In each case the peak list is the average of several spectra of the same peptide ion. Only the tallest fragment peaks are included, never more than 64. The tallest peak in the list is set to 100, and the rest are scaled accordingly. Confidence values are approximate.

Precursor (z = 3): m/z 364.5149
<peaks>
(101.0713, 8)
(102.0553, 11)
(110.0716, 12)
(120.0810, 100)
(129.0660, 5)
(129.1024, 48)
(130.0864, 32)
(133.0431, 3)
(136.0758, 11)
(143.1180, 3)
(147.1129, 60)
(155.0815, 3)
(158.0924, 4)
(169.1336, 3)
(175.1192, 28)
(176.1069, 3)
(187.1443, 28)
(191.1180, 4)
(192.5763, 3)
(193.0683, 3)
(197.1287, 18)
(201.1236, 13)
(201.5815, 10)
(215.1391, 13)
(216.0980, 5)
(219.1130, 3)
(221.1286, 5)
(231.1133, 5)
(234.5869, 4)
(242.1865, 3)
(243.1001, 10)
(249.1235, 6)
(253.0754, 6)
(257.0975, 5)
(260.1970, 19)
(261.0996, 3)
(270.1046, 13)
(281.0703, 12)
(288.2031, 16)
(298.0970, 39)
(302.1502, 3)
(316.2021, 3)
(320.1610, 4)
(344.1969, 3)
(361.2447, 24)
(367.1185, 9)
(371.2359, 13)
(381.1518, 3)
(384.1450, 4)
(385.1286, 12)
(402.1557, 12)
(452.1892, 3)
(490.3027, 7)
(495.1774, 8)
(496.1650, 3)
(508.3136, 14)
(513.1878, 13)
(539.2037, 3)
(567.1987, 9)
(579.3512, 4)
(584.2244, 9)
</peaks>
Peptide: C(cam)HSQAFTIK
Probability correct: 99%
PTMs: carbamidomethylation on C1
Explained intensity: 74%
From protein: Aspartate-semialdehyde dehydrogenase (asd, P0A9Q9)
Residues whose order the peaks leave open: C1-H2
Annotation: 147.1129 y1, 260.1970 y2, 361.2447 y3, 508.3136 y4, 579.3512 y5, 298.0970 b2, 385.1286 b3, 193.0683 b3^2+, 513.1878 b4, 257.0975 b4^2+, 584.2244 b5, 129.1024 y1-18, 130.0864 y1-17, 242.1865 y2-18, 490.3027 y4-18, 367.1185 b3-18, 495.1774 b4-18, 496.1650 b4-17, 567.1987 b5-17, 133.0431 a1, 270.1046 a2, 187.1443 int(TI-28), 191.1180 int(AF-28), 197.1287 int(TI-18), 215.1391 int(TI), 216.0980 int(SQ), 219.1130 int(AF), 221.1286 int(FT-28), 231.1133 int(FT-18), 249.1235 int(FT), 302.1502 int(AFT-18), 320.1610 int(AFT), 101.0713 immonium Q, 110.0716 immonium H, 120.0810 immonium F

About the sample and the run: Taxon: Escherichia coli. The spectra were recorded with HCD fragmentation.